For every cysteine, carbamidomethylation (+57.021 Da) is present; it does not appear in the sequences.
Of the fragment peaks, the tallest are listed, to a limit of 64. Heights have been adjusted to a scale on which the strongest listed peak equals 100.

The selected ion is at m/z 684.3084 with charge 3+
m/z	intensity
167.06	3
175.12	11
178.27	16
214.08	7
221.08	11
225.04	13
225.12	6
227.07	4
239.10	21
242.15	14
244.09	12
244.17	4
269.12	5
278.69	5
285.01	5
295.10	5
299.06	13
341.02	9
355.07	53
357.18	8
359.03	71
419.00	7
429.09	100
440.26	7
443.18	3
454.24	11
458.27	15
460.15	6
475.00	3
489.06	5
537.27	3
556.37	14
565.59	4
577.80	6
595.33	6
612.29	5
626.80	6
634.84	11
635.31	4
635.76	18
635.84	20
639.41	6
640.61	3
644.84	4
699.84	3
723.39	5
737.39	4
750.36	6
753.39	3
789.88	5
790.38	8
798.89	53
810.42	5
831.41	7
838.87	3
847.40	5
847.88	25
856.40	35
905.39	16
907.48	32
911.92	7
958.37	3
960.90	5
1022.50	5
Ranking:
1. IQDPTEDAEAEDT(ph)PRKR	0.99
PTMs: phosphorylation on T13; Calculated monoisotopic mass: 2049.9004 Da; Share of listed intensity explained: 29%; Order not fixed by the main ion series: I1-Q2, P4-D12, P14-K16
Peak labels: {"175.12": "y(1)", "225.12": "b(2)-NH3", "242.15": "b(2)", "278.69": "y(4)++", "357.18": "b(3)", "443.18": "internal DPTE", "537.27": "b(5)-H2O", "556.37": "y(4)", "565.59": "y(14)+++", "577.80": "y(10)-H3PO4++", "635.31": "y(11)-H3PO4++", "639.41": "y(5)-H3PO4", "699.84": "y(12)-H3PO4++", "737.39": "y(5)", "750.36": "y(13)-H3PO4++", "798.89": "y(14)-H3PO4++", "838.87": "y(14)-H2O++", "847.88": "y(14)++", "856.40": "y(15)-H3PO4++", "905.39": "y(15)++", "960.90": "y(16)-NH3++"}

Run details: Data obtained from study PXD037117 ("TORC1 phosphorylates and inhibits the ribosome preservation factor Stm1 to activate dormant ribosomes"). The study's record names Saccharomyces cerevisiae and Homo sapiens. Conditions of this sample: extract: phosphopeptides (Fe(III)-IMAC enrichment). Source instrument: Orbitrap Fusion Lumos.